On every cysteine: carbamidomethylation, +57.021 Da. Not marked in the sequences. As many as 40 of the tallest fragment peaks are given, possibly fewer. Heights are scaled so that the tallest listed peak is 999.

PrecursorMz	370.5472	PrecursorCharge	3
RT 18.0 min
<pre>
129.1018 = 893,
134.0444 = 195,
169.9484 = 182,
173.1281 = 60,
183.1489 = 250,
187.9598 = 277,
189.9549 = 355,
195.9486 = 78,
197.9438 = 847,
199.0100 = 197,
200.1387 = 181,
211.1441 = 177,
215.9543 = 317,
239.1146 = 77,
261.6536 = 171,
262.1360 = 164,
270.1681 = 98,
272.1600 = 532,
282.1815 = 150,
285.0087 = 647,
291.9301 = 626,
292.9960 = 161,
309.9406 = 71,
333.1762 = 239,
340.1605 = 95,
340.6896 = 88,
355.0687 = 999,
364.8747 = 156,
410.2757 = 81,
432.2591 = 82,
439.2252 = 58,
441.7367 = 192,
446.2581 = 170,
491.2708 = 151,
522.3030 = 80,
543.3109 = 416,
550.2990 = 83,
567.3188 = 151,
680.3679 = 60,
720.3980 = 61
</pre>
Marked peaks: 272.1600 is y5++, 543.3109 is y5, 333.1762 is y3, 134.0444 is y1, 441.7367 is y8++, 211.1441 is b2-NH3, 446.2581 is y4, 262.1360 is y2, 364.8747 is precursor-NH3+++, 491.2708 is y9++, 567.3188 is b5, 282.1815 is internal PLA, 340.1605 is internal TTH, 340.6896 is y6++, 550.2990 is b5-NH3, 410.2757 is internal PLAK, 680.3679 is y6, 439.2252 is internal VTTH
Match: KVTTHPLAKD
How sure: 99%
Theoretical neutral mass: 1108.6241 Da
Mass error: -3.9 ppm
Explained intensity: 32%
Bonds covered: 8 of 9
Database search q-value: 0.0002

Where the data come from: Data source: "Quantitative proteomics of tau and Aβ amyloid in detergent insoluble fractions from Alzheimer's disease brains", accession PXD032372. The sample is from Homo sapiens. Conditions of this sample: material: frontal cortex; clinical group: Alzheimer's disease. Peptides were generated by digestion with Lys-N. Acquisition: HCD on Orbitrap Eclipse.